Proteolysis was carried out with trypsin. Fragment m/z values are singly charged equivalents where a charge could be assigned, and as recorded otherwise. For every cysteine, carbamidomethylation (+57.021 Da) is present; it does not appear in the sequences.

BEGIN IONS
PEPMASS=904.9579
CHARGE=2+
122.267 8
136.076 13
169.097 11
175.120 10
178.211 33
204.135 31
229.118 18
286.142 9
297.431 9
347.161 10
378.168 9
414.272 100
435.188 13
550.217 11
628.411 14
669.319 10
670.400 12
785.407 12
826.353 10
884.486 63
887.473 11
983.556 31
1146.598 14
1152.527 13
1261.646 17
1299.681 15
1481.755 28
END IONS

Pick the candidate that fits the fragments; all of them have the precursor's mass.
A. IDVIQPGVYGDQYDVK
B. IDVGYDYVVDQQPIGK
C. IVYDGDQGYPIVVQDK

B (IDVGYDYVVDQQPIGK).

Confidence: very strong
Fragment ions:
  136.076 imm Y
  204.135 y2
  229.118 b2
  378.168 internal DYV
  414.272 y4
  435.188 internal DVGY
  670.400 y6
  785.407 y7
  826.353 b7
  884.486 y8
  983.556 y9
  1146.598 y10
  1261.646 y11
  1481.755 y13